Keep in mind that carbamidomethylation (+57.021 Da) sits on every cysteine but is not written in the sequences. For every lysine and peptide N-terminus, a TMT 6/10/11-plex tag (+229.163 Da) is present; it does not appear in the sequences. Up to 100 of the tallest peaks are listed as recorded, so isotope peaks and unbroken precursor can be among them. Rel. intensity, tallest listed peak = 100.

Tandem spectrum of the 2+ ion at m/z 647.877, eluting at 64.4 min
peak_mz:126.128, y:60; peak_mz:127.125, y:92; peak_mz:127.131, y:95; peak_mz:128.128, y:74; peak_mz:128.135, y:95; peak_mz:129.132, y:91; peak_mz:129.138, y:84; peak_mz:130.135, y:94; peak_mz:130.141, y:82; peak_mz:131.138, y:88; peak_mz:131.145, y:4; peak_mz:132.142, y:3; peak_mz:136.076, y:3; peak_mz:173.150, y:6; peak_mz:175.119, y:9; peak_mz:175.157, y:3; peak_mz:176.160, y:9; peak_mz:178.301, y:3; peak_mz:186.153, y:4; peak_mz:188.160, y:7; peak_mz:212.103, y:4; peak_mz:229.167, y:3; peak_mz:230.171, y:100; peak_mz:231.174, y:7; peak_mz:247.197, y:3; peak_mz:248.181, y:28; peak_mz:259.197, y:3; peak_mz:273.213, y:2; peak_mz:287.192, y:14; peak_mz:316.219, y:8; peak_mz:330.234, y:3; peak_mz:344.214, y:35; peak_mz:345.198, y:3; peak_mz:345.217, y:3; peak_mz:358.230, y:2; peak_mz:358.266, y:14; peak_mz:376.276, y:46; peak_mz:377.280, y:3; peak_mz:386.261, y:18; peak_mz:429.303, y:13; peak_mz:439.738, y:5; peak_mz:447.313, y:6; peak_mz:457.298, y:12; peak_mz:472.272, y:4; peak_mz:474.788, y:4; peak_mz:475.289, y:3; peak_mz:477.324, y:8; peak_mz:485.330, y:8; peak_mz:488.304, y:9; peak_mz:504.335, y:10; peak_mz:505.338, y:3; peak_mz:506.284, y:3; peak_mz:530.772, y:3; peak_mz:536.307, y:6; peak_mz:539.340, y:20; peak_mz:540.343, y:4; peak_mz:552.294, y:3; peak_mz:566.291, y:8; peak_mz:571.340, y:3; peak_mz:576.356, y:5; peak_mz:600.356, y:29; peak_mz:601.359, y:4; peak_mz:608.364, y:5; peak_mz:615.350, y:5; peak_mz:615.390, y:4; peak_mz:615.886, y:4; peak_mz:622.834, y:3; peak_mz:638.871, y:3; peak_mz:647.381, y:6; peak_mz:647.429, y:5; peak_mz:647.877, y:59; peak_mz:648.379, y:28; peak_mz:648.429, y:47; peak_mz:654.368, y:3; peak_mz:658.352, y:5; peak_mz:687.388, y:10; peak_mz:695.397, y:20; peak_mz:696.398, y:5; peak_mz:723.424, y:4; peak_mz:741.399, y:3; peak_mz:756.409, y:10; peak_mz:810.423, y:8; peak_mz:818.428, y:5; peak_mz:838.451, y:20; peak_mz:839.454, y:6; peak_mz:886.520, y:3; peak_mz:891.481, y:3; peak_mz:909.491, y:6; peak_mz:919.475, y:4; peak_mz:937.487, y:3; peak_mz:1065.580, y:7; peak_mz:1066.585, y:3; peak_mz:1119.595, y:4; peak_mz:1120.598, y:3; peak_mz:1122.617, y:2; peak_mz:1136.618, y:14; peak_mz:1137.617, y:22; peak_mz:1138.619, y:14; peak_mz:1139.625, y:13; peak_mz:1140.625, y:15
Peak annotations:
ion	m/z
y1	376.276
y2	477.324
y3	608.364
y4	695.397
y5	810.423
y6	909.491
b1	287.192
b2	386.261
b3	485.330
b4	600.356
b5	687.388
b6	818.428
b7	919.475
y6-H2O	891.481
a1	259.197
a2	358.266
prec-H2O^2	638.871
prec^2	647.877
whole tag	230.171
reporter	126.128
reporter	127.125
reporter	127.131
reporter	128.128
reporter	128.135
reporter	129.132
reporter	129.138
reporter	130.135
reporter	130.141
reporter	131.138
reporter	131.145
reporter isotope	132.142
whole tag isotope	231.174
y1 isotope	377.280
b4 isotope	601.359
prec^2 isotope	648.379
y4 isotope	696.398
Sequence: GVVDSMTK - almost certain
PTMs: only the fixed ones; Monoisotopic mass: 1293.7368 Da; Observed mass: 1293.739 Da

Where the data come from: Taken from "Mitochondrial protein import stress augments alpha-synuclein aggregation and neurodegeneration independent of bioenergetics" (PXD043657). The sample was obtained from Mus musculus. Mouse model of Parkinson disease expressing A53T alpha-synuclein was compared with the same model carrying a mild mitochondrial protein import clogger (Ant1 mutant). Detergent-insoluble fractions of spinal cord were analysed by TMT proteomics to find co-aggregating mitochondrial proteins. The sample: material: spinal cord, Triton X-100 insoluble fraction; extract: 0.5% Triton X-100 insoluble fraction. Protein digestion was performed with trypsin. Recorded on Orbitrap Fusion Lumos.